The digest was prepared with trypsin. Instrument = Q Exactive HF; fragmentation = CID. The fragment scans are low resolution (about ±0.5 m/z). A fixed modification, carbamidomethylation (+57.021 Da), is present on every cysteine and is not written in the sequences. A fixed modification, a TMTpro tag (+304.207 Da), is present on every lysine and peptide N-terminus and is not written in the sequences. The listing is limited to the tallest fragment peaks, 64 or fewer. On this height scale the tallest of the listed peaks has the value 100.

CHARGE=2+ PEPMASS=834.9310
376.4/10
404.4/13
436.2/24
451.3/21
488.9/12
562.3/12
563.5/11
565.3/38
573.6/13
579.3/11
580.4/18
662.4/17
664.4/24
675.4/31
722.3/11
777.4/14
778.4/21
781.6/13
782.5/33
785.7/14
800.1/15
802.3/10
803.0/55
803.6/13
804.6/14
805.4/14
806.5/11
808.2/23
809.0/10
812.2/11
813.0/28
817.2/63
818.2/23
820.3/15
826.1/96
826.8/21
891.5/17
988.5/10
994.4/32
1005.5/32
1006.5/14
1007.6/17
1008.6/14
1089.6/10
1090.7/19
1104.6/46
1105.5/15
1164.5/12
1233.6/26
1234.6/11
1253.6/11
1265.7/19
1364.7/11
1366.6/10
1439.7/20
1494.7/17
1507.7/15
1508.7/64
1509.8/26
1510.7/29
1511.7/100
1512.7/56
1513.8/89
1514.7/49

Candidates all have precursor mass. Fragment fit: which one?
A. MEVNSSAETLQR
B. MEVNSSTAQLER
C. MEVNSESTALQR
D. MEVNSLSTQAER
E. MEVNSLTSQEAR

Option C, MEVNSESTALQR.

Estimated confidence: very strong
Assignments:
* 436.2 = b1
* 565.3 = b2
* 664.4 = b3
* 675.4 = y6
* 778.4 = b4
* 804.6 = y7
* 826.1 = precursor-H2O^2
* 891.5 = y8
* 988.5 = y9-NH3
* 994.4 = b6
* 1005.5 = y9
* 1006.5 = y9 isotope
* 1104.6 = y10
* 1105.5 = y10 isotope
* 1164.5 = b8-H2O
* 1233.6 = y11
* 1234.6 = y11 isotope
* 1253.6 = b9
* 1366.6 = b10
* 1494.7 = b11